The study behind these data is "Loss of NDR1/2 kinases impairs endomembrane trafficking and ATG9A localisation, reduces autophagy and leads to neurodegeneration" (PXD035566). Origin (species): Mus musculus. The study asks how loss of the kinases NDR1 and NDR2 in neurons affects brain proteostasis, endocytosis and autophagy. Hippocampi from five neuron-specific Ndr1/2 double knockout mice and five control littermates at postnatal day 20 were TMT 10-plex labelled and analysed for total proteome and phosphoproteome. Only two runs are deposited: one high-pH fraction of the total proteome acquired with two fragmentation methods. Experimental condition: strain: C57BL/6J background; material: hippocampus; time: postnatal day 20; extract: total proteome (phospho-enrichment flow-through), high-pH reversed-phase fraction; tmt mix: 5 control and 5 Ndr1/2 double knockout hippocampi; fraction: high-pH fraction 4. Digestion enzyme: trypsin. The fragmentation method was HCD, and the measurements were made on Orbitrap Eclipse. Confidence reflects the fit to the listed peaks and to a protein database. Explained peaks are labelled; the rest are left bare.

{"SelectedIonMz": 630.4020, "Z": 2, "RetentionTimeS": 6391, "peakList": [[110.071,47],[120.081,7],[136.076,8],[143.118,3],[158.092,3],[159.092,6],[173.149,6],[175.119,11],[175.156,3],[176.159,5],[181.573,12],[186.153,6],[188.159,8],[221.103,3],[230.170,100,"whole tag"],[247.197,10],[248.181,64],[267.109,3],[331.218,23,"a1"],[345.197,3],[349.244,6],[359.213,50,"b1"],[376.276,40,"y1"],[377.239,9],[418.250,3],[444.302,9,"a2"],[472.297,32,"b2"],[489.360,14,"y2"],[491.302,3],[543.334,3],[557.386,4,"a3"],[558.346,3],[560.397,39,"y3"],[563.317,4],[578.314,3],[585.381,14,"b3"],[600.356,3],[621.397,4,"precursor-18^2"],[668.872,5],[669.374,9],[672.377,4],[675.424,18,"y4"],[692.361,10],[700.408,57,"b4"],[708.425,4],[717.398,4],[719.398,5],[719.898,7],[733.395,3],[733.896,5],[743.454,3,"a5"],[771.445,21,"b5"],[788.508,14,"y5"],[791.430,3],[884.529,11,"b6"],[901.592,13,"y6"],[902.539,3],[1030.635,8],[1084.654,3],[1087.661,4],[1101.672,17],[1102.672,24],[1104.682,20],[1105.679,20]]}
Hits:
1) (tmt)-ELLDALK(tmt), probability 0.99
Mods: a TMT 6/10/11-plex tag on the N-terminus and a TMT 6/10/11-plex tag on K7; Monoisotopic mass: 1258.7902 Da; Mass error: -0.6 ppm; Bonds covered: 6 of 6; Measured neutral mass: 1258.789 Da; Residues the ladder does not order: none